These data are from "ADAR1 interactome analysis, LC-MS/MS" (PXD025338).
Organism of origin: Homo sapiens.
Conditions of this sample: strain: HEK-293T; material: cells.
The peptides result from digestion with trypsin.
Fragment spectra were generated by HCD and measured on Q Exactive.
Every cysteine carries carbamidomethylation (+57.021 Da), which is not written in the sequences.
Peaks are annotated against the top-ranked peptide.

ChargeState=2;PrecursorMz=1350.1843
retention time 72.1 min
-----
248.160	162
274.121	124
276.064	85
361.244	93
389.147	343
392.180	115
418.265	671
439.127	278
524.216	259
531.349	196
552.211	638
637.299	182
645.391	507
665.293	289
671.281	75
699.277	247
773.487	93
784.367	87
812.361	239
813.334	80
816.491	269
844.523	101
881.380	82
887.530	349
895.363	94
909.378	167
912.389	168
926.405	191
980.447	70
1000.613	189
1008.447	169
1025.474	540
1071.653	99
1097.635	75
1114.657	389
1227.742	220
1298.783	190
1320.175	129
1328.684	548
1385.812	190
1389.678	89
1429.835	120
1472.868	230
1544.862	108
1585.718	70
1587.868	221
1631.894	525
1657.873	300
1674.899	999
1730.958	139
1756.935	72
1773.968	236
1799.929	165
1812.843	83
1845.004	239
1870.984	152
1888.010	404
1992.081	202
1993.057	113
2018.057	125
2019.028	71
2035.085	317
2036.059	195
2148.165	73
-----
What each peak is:
- y2, 248.160
- b2, 274.121
- internal CD, 276.064
- y3, 361.244
- b3, 389.147
- internal DYL, 392.180
- y4, 418.265
- internal CDY, 439.127
- a4, 524.216
- y5, 531.349
- b4, 552.211
- a5, 637.299
- y6, 645.391
- b5, 665.293
- a6, 784.367
- b6, 812.361
- y7, 816.491
- y8, 887.530
- b7-NH3, 909.378
- b7, 926.405
- y9, 1000.613
- b8-NH3, 1008.447
- b8, 1025.474
- y10-NH3, 1097.635
- y10, 1114.657
- y11, 1227.742
- y12, 1298.783
- y13, 1385.812
- b14, 1585.718
- y15, 1587.868
- y16-NH3, 1657.873
- y16, 1674.899
- y17-NH3, 1756.935
- y17, 1773.968
- b16, 1812.843
- y18-NH3, 1870.984
- y18, 1888.010
- y19-NH3, 2018.057
- y19, 2035.085
- y20, 2148.165
First choice: ICDYLFNVSDSSALNLAK(+43.01)NIGLTK
Posterior probability: 0.90
PTMs: carbamylation on K18
Formula: C118H191N31O39S
Calculated monoisotopic mass: 2698.3636 Da
Intensity explained: 72%
Protein: Double-stranded RNA-specific adenosine deaminase (ADAR, P55265)
Species: Homo sapiens
Neutral mass: 2698.354 Da
Residues the ladder does not order: I1-C2, D10-S11, T23-K24